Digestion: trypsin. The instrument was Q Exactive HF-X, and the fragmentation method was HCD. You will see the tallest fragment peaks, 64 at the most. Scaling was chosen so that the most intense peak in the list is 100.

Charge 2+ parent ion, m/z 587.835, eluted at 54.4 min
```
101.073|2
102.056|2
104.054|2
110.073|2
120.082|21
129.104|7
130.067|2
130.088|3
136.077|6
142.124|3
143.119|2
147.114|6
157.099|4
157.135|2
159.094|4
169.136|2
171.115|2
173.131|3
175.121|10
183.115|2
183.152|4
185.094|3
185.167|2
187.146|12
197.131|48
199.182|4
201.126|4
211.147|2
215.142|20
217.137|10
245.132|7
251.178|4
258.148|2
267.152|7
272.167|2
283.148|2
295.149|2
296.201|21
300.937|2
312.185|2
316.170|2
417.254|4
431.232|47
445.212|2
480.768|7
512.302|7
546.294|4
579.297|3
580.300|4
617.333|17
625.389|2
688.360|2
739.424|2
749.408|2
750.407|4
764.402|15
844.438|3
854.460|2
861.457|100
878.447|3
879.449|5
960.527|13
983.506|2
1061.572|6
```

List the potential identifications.
ITVPFAELER
Estimated probability: 0.99

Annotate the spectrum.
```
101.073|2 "none"
102.056|2 "imm. E"
104.054|2 "none"
110.073|2 "none"
120.082|21 "imm. F"
129.104|7 "none"
130.067|2 "none"
130.088|3 "none"
136.077|6 "none"
142.124|3 "none"
143.119|2 "none"
147.114|6 "none"
157.099|4 "none"
157.135|2 "none"
159.094|4 "none"
169.136|2 "none"
171.115|2 "none"
173.131|3 "int(TV-CO)"
175.121|10 "y1"
183.115|2 "int(TV-H2O)"
183.152|4 "none"
185.094|3 "none"
185.167|2 "none"
187.146|12 "a2"
197.131|48 "b2-H2O"
199.182|4 "none"
201.126|4 "int(TV)"
211.147|2 "none"
215.142|20 "b2"
217.137|10 "int(PF-CO)"
245.132|7 "int(PF)"
251.178|4 "none"
258.148|2 "none"
267.152|7 "none"
272.167|2 "none"
283.148|2 "none"
295.149|2 "none"
296.201|21 "b3-H2O"
300.937|2 "none"
312.185|2 "none"
316.170|2 "int(PFA)"
417.254|4 "y3"
431.232|47 "y7++"
445.212|2 "int(PFAE)"
480.768|7 "y8++"
512.302|7 "none"
546.294|4 "y4"
579.297|3 "none"
580.300|4 "none"
617.333|17 "y5"
625.389|2 "none"
688.360|2 "none"
739.424|2 "none"
749.408|2 "none"
750.407|4 "none"
764.402|15 "y6"
844.438|3 "y7-NH3"
854.460|2 "none"
861.457|100 "y7"
878.447|3 "none"
879.449|5 "none"
960.527|13 "y8"
983.506|2 "none"
1061.572|6 "y9"
```

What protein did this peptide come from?
Bifunctional glycosyltransferase family 2 protein/CDP-glycerol:glycerophosphate glycerophosphotransferase (KII88_09650, A0AB35G1R0, Leuconostoc gelidum), residues 482 to 491; it is shared, with other genes numbering 1.